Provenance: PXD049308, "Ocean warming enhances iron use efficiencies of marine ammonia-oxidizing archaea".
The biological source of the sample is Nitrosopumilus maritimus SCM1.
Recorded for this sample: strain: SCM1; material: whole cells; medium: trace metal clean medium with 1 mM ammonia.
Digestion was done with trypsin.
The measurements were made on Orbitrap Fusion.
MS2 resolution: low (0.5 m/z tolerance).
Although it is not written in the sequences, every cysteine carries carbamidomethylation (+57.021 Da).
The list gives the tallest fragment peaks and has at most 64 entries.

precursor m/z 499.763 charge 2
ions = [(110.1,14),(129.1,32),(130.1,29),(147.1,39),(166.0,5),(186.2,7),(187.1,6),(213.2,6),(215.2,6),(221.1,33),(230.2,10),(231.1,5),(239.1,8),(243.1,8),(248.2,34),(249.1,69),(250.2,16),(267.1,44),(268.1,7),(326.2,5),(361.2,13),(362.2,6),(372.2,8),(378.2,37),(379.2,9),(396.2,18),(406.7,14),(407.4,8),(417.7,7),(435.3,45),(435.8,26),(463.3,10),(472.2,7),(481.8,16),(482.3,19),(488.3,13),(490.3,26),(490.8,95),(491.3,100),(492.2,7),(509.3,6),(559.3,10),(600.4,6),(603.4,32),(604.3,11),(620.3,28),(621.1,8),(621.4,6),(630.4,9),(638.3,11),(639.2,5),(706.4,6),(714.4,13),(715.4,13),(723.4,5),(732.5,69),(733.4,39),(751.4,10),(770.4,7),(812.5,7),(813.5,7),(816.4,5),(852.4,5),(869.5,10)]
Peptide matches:
1. EHEIELTK (firm, 99%)
Chemical formula: C43H71N11O16; Explained intensity: 63%; Bond coverage: 7 of 7; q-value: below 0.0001; Protein match: Cysteine desulfurase (Nmar_0497, A9A1A7); Location: 308-315
Interpreted peaks: 490.8 parent-18(2+), 249.1 b2-18, 732.5 y6, 435.3 y7(2+), 267.1 b2, 147.1 y1, 733.4 y6 iso1, 378.2 b3-18, 248.2 y2, 603.4 y5, 129.1 y1-18, 620.3 b5-18, 490.3 y4, 396.2 b3, 110.1 Imm-H, 715.4 y6-17, 361.2 y3, 714.4 y6-18, 604.3 y5 iso1, 638.3 b5, 230.2 y2-18, 869.5 y7, 751.4 b6, 379.2 b3-18 iso1, 239.1 a2, 472.2 y4-18, 509.3 b4, 639.2 b5 iso1, 723.4 a6